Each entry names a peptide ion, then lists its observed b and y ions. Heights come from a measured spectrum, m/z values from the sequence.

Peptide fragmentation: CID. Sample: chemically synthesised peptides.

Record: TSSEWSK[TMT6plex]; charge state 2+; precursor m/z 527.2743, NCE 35
189.087	4	b2
376.276	36	y1
389.718	1	y4^2+
405.162	17	b4
433.234	20	y5^2+
463.308	100	y2
476.750	4	y6^2+
591.241	27	b5
649.387	61	y3
678.273	8	b6
778.430	7	y4
865.462	9	y5

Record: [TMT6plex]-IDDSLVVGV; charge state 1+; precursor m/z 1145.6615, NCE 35
458.281	7	b2
573.308	23	b3
660.340	9	b4
773.424	35	b5
872.493	81	b6
971.561	100	b7
1028.583	22	b8

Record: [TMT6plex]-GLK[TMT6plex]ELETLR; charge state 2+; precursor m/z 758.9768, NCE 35
259.650	1	y4^2+
287.192	5	b1
288.203	7	y2
389.251	69	y3
400.276	9	b2
443.792	15	b4^2+
500.334	10	b5^2+
518.293	9	y4
559.343	8	y7^2+
564.855	28	b6^2+
615.379	76	b7^2+
615.885	7	y8^2+
631.377	100	y5
671.921	67	b8^2+
886.576	88	b4
999.660	18	b5
1117.678	13	y7
1128.703	95	b6
1229.751	21	b7
1230.762	16	y8
1342.835	55	b8

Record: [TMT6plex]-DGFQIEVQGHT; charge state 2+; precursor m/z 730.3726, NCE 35
257.124	19	y2
314.146	29	y3
345.197	67	b1
402.219	2	b2
442.204	28	y4
529.767	3	y9^2+
541.273	53	y5
549.287	22	b3
558.278	10	y10^2+
670.315	59	y6
677.346	55	b4
783.400	10	y7
790.430	59	b5
919.472	100	b6
1018.541	81	b7
1058.526	3	y9
1115.548	17	y10
1146.599	59	b8
1203.621	60	b9

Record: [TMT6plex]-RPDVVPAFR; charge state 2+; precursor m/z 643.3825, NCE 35
322.187	1	y2
344.711	35	y6^2+
386.271	41	b1
393.224	1	y3
447.274	3	b6^2+
450.751	1	y8^2+
483.324	4	b2
490.277	14	y4
556.327	15	b8^2+
589.346	13	y5
598.351	91	b3
688.414	100	y6
697.419	6	b4
796.488	15	b5
893.541	2	b6
900.494	75	y8
964.578	4	b7
1111.646	25	b8

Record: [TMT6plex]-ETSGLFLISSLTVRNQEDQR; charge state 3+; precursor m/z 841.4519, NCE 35
303.178	13	y2
359.213	1	b1
604.314	2	b4
675.306	1	y5
717.398	4	b5
773.403	1	y13^2+
789.349	3	y6
864.466	6	b6
867.504	3	b14^2+
903.479	1	y15^2+
977.551	5	b7
988.532	3	y17^2+
1032.048	2	y18^2+
1053.076	8	b17^2+
1082.572	5	y19^2+
1090.635	3	b8
1110.589	100	b18^2+
1174.618	4	b19^2+
1177.667	1	b9

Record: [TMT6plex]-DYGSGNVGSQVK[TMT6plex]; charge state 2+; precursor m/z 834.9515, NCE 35
345.197	52	b1
376.276	60	y1
475.344	31	y2
480.787	2	y7^2+
508.260	28	b2
509.298	3	y8^2+
565.282	25	b3
603.403	18	y3
652.314	22	b4
662.857	4	y11^2+
690.435	23	y4
709.335	16	b5
747.456	100	y5
823.378	43	b6
846.525	20	y6
922.447	52	b7
960.568	17	y7
979.468	22	b8
1017.589	32	y8
1066.500	15	b9
1104.621	17	y9
1161.642	43	y10
1194.559	31	b10
1293.627	41	b11
1324.706	46	y11

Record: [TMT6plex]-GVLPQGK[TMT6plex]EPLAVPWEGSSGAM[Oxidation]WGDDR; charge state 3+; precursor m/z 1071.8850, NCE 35
386.260	6	b2
499.344	14	b3
569.871	5	b7^2+
634.392	32	b8^2+
648.274	3	y5
682.919	3	b9^2+
724.456	5	b5
739.461	32	b10^2+
774.979	85	b11^2+
781.477	1	b6
783.818	6	y14^2+
795.309	3	y6
824.514	100	b12^2+
833.352	1	y15^2+
866.346	1	y7
868.870	1	y16^2+
873.040	1	b13^2+
923.368	4	y8
925.412	3	y17^2+
966.080	4	b14^2+
973.939	1	y18^2+
1010.400	3	y9
1030.601	14	b15^2+
1097.432	1	y10
1138.735	3	b7
1146.144	3	b18^2+
1154.453	8	y11
1174.654	1	b19^2+
1210.173	4	b20^2+
1245.600	4	y21^2+
1267.777	6	b8
1283.496	4	y12
1358.155	1	y23^2+
1414.697	3	y24^2+
1462.755	9	b24^2+
1464.232	12	y25^2+
1469.575	1	y13
1477.914	3	b10
1548.951	5	b11
1566.628	23	y14
1648.020	10	b12
1665.696	3	y15
1736.733	1	y16
1946.870	1	y18

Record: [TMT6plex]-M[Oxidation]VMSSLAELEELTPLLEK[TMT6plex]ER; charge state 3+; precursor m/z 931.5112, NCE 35
331.213	8	y3^2+
377.206	8	b1
557.345	23	y7^2+
607.315	23	b3
607.869	8	y8^2+
661.419	8	y3
664.411	31	y9^2+
694.347	8	b4
728.932	38	y10^2+
781.379	8	b5
790.462	15	y4
793.454	15	y11^2+
849.996	15	y12^2+
894.463	31	b6
903.546	15	y5
914.517	38	y13^2+
950.035	8	y14^2+
965.500	15	b7
1006.577	8	y15^2+
1016.630	15	y6
1093.609	31	y17^2+
1094.542	38	b8
1113.683	100	y7
1159.130	15	y18^2+
1207.626	8	b9
1208.664	23	y19^2+
1214.731	54	y8
1309.707	23	b19^2+
1327.815	15	y9

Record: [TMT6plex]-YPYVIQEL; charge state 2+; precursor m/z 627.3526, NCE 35
261.145	17	y2
389.203	28	y3
393.234	14	b1
502.287	21	y4
601.356	7	y5
653.350	10	b3
752.418	72	b4
861.472	10	y7
865.502	100	b5
993.561	72	b6
1122.603	3	b7

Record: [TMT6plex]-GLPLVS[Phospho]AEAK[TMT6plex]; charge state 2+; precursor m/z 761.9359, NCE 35
287.192	18	b1
376.276	50	y1
400.276	100	b2
447.313	45	y2
457.233	3	y6^2+
497.328	2	b3
513.775	16	y7^2+
562.302	9	y8^2+
576.355	18	y3
610.413	38	b4
618.844	10	y9^2+
647.393	85	y4
709.481	43	b5
814.391	17	y5
876.479	9	b6
913.459	9	y6
947.516	3	b7
1026.543	43	y7
1076.559	22	b8
1123.596	59	y8
1147.596	18	b9
1236.680	4	y9

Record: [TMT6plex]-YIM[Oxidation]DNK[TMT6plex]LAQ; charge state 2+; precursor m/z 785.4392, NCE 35
393.234	27	b1
506.318	22	b2
589.326	9	y8^2+
620.344	26	b6^2+
653.353	6	b3
676.886	76	b7^2+
688.456	9	y4
712.405	100	b8^2+
768.380	69	b4
802.498	99	y5
882.423	5	b5
917.525	12	y6
1064.561	12	y7
1177.645	14	y8
1239.681	1	b6
1352.765	2	b7

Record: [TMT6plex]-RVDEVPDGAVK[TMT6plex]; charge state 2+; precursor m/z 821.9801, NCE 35
376.276	12	y1
386.271	2	b1
475.344	4	y2
485.340	1	b2
546.381	2	y3
584.812	2	b9^2+
600.367	36	b3
603.403	100	y4
718.430	7	y5
729.409	16	b4
815.482	5	y6
828.478	5	b5
914.551	5	y7
925.530	2	b6
1040.557	94	b7
1043.593	14	y8
1097.579	2	b8
1158.620	1	y9
1168.616	2	b9
1257.689	3	y10
1267.684	5	b10

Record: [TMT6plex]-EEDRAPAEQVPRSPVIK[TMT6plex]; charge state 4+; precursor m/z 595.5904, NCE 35
343.244	5	y4^2+
359.213	15	b1
376.276	32	y1
380.195	54	b4^2+
386.760	2	y5^2+
415.714	17	b5^2+
464.240	2	b6^2+
488.255	61	b2
489.360	54	y2
499.759	10	b7^2+
513.337	34	y7^2+
517.314	17	y12^3+
536.616	100	b12^3+
540.993	5	y13^3+
562.871	15	y8^2+
564.280	34	b8^2+
588.428	39	y3
603.282	39	b3
626.901	76	y9^2+
628.309	27	b9^2+
668.695	24	b16^3+
677.844	44	b10^2+
685.481	41	y4
691.422	24	y10^2+
726.940	15	y11^2+
772.513	29	y5
775.467	73	y12^2+
810.985	51	y13^2+
830.421	7	b5
946.549	2	y15^2+